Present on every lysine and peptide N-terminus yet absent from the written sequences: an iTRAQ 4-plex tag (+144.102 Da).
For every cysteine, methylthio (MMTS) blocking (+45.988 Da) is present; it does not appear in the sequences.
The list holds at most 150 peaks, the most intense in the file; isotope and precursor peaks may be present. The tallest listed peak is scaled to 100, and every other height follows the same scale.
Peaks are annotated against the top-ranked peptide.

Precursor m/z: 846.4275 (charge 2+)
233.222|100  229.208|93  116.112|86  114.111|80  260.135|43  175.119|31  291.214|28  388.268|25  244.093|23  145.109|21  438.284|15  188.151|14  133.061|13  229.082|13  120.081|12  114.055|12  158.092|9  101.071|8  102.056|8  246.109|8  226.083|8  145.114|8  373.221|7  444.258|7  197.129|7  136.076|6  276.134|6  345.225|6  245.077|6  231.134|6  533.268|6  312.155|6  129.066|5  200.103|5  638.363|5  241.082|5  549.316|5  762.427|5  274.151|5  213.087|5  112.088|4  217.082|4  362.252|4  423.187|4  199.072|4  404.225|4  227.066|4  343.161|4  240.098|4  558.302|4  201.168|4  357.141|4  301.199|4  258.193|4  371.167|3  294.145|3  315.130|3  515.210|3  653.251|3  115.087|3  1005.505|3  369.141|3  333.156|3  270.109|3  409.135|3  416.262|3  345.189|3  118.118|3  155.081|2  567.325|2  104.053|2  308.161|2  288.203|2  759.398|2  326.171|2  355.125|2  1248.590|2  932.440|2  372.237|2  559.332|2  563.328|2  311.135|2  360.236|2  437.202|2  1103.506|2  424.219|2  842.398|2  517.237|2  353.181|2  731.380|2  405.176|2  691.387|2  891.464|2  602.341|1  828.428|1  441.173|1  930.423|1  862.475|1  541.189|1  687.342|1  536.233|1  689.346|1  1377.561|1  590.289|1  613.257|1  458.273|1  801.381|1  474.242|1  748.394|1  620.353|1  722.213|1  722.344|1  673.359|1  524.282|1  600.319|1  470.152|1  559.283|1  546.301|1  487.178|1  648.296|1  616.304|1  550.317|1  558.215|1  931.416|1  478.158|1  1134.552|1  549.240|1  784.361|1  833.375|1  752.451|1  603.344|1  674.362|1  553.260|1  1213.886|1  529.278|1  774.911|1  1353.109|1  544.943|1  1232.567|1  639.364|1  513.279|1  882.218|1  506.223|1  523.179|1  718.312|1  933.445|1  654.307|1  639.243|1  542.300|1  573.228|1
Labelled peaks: 101.071 is imm Q, 102.056 is imm E, 112.088 is imm R-NH3, 114.111 is reporter, 116.112 is reporter, 120.081 is imm F, 145.109 is cleaved tag, 158.092 is y1-NH3, 175.119 is y1, 260.135 is b1, 288.203 is y2, 345.225 is a2, 373.221 is b2, 416.262 is y3, 444.258 is b3, 546.301 is y4-NH3, 558.302 is b4, 563.328 is y4, 687.342 is b5, 691.387 is y5, 762.427 is y6, 784.361 is b6-NH3, 801.381 is b6, 891.464 is y7, 930.423 is b7, 1005.505 is y8, 1134.552 is y9, 1248.590 is y10
Possible peptides:
* DIANENEAQFQIR (99%)
Elemental formula: C69[13C]3H114N21[15N]O25
Error: +0.5 ppm
Backbone bonds with an ion: 12 of 12
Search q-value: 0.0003
Neutral mass: 1690.840 Da
Stretches of unproven order: none
Probably mixed in: LLSGEDVGQDEGATR, 2+, precursor 845.93. Ions: 404.225 is y4, 533.268 is y5, 648.296 is y6, 759.398 is b6, 833.375 is y8, 932.440 is y9

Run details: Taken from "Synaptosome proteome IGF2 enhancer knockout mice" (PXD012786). Source organism: Mus musculus. Sample details: strain: 129S1 background; material: striatal synaptosomes; itraq channels: wild type and Igf2 enhancer knockout striatum pools. Cleaved with trypsin. Analysis was carried out on Q Exactive.